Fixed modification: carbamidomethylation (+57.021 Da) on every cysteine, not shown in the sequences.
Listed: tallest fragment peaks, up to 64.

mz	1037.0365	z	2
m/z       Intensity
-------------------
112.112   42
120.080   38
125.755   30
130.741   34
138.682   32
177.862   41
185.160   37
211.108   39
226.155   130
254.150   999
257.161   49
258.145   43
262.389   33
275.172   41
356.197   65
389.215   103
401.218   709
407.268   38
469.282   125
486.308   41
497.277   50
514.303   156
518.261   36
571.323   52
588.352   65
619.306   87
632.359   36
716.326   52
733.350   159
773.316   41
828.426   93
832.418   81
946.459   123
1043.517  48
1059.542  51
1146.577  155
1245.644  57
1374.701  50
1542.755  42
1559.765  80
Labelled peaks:
ion	m/z
y(2) +QK	275.172
y(3) +N	389.215
y(4) +E	518.261
y(5) +T	619.306
y(6) +N	733.350
y(7) +V	832.418
y(8) +N	946.459
y(9) +L	1059.542
y(10) +S	1146.577
y(11) +V	1245.644
y(14) +GQE	1559.765
b(2) +(+26)-IN	254.150
b(3) +F	401.218
b(4) +L	514.303
b(5) +G	571.323
b(7) +QE	828.426
y(2)-H2O	257.161
y(2)-NH3	258.145
y(6)-NH3	716.326
y(14)-NH3	1542.755
b(4)-NH3	497.277
a(1)	112.112
a(2)	226.155
a(4)	486.308
imm. F	120.080
Peptide matches:
1. (+26)-INFLGQEVSLNVNTENQK, good
Intensity explained: 83%
Backbone bonds with an ion: 14 of 17
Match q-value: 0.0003
Precursor neutral mass: 2072.058 Da
Order not shown by the fragments: I1-N2, Q6-E7, Q17-K18

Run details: Peptides were generated by digestion with trypsin. Instrument = Q Exactive.